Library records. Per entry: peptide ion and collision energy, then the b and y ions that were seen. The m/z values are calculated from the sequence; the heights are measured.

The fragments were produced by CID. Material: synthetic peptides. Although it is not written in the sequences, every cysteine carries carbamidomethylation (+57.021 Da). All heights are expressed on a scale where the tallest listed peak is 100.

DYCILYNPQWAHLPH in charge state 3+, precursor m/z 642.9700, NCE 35
252.140 = 1 [y4++], 279.098 = 6 [b2+], 439.128 = 23 [b3+], 493.254 = 6 [y8++]
550.275 = 92 [y9++], 552.212 = 14 [b4+], 574.310 = 2 [y5+], 631.807 = 29 [y10++]
665.296 = 14 [b5+], 688.349 = 60 [y11++], 744.891 = 100 [y12++], 824.906 = 93 [y13++]
828.360 = 5 [b6+], 985.500 = 1 [y8+]

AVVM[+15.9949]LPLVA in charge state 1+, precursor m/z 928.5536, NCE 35
399.260 = 3 [y4+], 417.217 = 1 [b4+], 512.344 = 1 [y5+], 530.301 = 13 [b5+]
627.353 = 1 [b6+], 659.380 = 3 [y6+], 740.438 = 12 [b7+], 758.448 = 2 [y7+]
839.506 = 100 [b8+]

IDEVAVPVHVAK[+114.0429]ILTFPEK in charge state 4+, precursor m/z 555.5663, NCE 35
229.118 = 22 [b2+], 358.161 = 12 [b3+], 367.708 = 1 [y6++], 373.208 = 6 [y3+]
457.229 = 11 [b4+], 458.258 = 5 [b12+++], 466.270 = 2 [y11+++], 480.761 = 2 [b9++]
495.952 = 6 [b13+++], 499.293 = 1 [y12+++], 520.277 = 10 [y4+], 528.266 = 13 [b5+]
530.295 = 1 [b10++], 531.643 = 78 [y13+++], 533.647 = 14 [b14+++], 545.319 = 1 [y8++]
564.666 = 11 [y14+++], 565.814 = 1 [b11++], 580.837 = 1 [y9++], 588.345 = 25 [y15+++]
616.352 = 1 [b16+++], 621.324 = 51 [y5+], 627.335 = 4 [b6+], 630.372 = 2 [y10++]
664.382 = 29 [y17+++], 686.883 = 2 [b12++], 691.717 = 1 [b18+++], 698.901 = 2 [y11++]
702.725 = 29 [y18+++], 734.408 = 13 [y6+], 748.435 = 2 [y12++], 796.962 = 100 [y13++]
846.496 = 6 [y14++], 847.492 = 8 [y7+], 882.014 = 9 [y15++], 931.549 = 4 [y16++]
972.551 = 4 [b17++]

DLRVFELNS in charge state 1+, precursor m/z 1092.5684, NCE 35
385.219 = 1 [b3+], 631.356 = 1 [b5+], 760.399 = 10 [b6+], 864.457 = 3 [y7+]
873.483 = 4 [b7+], 977.541 = 100 [y8+], 987.526 = 12 [b8+]